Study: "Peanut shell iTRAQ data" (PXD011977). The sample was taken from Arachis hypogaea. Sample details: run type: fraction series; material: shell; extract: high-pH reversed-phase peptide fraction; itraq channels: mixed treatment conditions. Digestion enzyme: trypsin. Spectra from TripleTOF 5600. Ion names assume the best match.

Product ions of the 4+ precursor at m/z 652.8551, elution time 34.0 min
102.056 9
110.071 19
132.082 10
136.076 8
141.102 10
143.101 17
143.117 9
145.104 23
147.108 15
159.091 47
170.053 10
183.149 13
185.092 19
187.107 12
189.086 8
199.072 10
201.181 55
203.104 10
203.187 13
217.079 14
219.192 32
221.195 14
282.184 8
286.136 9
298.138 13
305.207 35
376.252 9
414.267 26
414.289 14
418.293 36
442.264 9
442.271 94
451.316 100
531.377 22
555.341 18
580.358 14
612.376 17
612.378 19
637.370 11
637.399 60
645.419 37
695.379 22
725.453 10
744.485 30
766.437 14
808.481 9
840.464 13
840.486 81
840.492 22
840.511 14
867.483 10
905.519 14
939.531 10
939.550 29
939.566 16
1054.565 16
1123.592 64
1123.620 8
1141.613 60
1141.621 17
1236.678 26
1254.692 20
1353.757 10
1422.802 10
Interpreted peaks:
  110.071 imm. H
  159.091 imm. W
  185.092 internal TT-H2O
  187.107 internal VS
  189.086 internal SE-CO
  199.072 internal SE-H2O
  203.104 internal TT
  217.079 internal SE
  286.136 internal GID
  414.267 a1
  442.271 b1
  451.316 y1
  612.378 b3
  637.399 y2
  725.453 b4
  766.437 y3
  840.486 b5
  867.483 y4
  939.550 b6
  1054.565 b7
  1123.592 b8-H2O
  1141.613 b8
  1236.678 b9-H2O
  1254.692 b9
  1353.757 b10
  1422.802 b11-H2O
Top hit: (+304.21)-HIGIDVN(+0.98)SIVSEATTEWK(+304.21)
ID confidence: 98%
Could also be: n/a
PTMs: an iTRAQ 8-plex tag on the N-terminus, deamidation on N7 and an iTRAQ 8-plex tag on K18 | Calculated monoisotopic mass: 2607.4006 Da | Bond coverage: 13 of 17 | From protein: Legume lectin domain-containing protein (Ahy_B09g098661, A0A444XRU7) | Species: Arachis hypogaea | Neutral mass: 2607.391 Da | Stretches of unproven order: I2-G3, S11-T14